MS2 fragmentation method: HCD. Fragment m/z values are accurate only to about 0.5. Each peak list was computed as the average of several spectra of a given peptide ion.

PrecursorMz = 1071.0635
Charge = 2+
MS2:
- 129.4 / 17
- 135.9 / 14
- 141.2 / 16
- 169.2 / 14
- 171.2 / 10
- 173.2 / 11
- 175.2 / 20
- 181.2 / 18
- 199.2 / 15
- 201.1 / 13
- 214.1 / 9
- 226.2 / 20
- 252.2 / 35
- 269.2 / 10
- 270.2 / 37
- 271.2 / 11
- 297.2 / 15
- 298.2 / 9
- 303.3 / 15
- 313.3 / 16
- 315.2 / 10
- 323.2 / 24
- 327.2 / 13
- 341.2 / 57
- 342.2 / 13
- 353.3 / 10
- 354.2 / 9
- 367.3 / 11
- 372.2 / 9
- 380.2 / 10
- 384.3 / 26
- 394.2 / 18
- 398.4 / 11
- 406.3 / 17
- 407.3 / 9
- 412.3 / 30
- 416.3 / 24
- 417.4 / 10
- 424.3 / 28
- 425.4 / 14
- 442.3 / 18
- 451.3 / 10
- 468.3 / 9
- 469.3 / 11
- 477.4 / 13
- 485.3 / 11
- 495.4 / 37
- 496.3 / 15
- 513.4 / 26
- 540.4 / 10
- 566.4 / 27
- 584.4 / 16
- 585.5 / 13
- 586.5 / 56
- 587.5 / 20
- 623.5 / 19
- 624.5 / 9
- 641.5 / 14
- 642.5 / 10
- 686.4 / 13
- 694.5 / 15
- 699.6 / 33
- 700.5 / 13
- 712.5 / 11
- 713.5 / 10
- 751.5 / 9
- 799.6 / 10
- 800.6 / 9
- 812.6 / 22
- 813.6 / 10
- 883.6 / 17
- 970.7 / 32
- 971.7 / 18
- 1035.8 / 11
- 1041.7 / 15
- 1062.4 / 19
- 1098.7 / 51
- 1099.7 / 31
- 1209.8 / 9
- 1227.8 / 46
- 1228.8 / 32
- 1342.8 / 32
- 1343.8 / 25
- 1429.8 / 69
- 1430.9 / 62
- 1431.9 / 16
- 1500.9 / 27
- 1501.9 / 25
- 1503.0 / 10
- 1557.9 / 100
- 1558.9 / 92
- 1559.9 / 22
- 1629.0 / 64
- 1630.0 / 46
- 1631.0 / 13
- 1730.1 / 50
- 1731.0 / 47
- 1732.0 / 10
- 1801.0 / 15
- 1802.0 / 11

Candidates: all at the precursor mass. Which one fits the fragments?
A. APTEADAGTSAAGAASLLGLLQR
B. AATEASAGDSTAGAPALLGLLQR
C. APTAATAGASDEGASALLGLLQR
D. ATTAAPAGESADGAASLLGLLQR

C - APTAATAGASDEGASALLGLLQR. b and y ions matched: 14 for A, 8 for B, 28 for C and 19 for D.

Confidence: 0.99
Fragment annotation: 141.2 -> a2, 169.2 -> b2, 175.2 -> y1, 252.2 -> b3-18, 270.2 -> b3, 303.3 -> y2, 313.3 -> a4, 323.2 -> b4-18, 341.2 -> b4, 384.3 -> a5, 394.2 -> b5-18, 398.4 -> y3-18, 412.3 -> b5, 416.3 -> y3, 485.3 -> a6, 495.4 -> b6-18, 496.3 -> b6-18 iso1, 513.4 -> b6, 566.4 -> b7-18, 584.4 -> b7, 586.5 -> y5, 587.5 -> y5 iso1, 623.5 -> b8-18, 624.5 -> b8-18 iso1, 641.5 -> b8, 694.5 -> b9-18, 699.6 -> y6, 700.5 -> y6 iso1, 712.5 -> b9, 799.6 -> b10, 812.6 -> y7, 813.6 -> y7 iso1, 883.6 -> y8, 970.7 -> y9, 971.7 -> y9 iso1, 1035.8 -> y22^2, 1041.7 -> y10, 1062.4 -> precursor-18^2, 1098.7 -> y11, 1099.7 -> y11 iso1, 1227.8 -> y12, 1228.8 -> y12 iso1, 1342.8 -> y13, 1343.8 -> y13 iso1, 1429.8 -> y14, 1430.9 -> y14 iso1, 1500.9 -> y15, 1501.9 -> y15 iso1, 1557.9 -> y16, 1558.9 -> y16 iso1, 1629.0 -> y17, 1630.0 -> y17 iso1, 1730.1 -> y18, 1731.0 -> y18 iso1, 1801.0 -> y19, 1802.0 -> y19 iso1